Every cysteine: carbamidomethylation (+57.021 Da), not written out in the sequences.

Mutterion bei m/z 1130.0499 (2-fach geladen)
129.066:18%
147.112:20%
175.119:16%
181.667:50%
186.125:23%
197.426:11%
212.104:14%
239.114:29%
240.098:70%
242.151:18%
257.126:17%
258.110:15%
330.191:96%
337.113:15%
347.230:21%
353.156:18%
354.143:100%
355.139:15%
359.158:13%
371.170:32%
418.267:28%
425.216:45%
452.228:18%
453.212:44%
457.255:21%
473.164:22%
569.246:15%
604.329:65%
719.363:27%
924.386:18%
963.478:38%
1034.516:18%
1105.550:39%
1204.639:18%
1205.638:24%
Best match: QQNVADNGDIVAAMIDGEATVK - 99%
Elemental formula: C93H155N27O36S; Share of listed intensity explained: 66%; Cleavages seen: 11 of 21; Organism: Mycobacterium tuberculosis; Residues the ladder does not order: V4-I10, M14-I15, G17-E18, T20-V21
Labelled peaks:
y1+ 147.112
b2-H2O+ 239.114
b2-NH3+ 240.098
int(VAA) 242.151
b2+ 257.126
int(GEA) 258.110
y3+ 347.230
b3-H2O+ 353.156
b3-NH3+ 354.143
int(GEAT) 359.158
b3+ 371.170
y4+ 418.267
b4-H2O+ 452.228
b4-NH3+ 453.212
y6+ 604.329
y7+ 719.363
b9-H2O+ 924.386
y9+ 963.478
y10+ 1034.516
y11+ 1105.550
y12+ 1204.639
y12+ M+1 1205.638

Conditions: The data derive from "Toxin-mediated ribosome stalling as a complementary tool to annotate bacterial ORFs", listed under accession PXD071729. Organism(s): Mycobacterium tuberculosis H37Rv. The study uses induction of the ribosome-stalling toxin VapC4 in Mycobacterium tuberculosis to find newly synthesized proteins and help annotate open reading frames. A vapC4 expression plasmid was induced (or not) with anhydrotetracycline in a parental strain and a vapBC4 deletion strain, and nascent proteins were labelled and enriched. Digestion: trypsin. Instrument | Orbitrap Eclipse.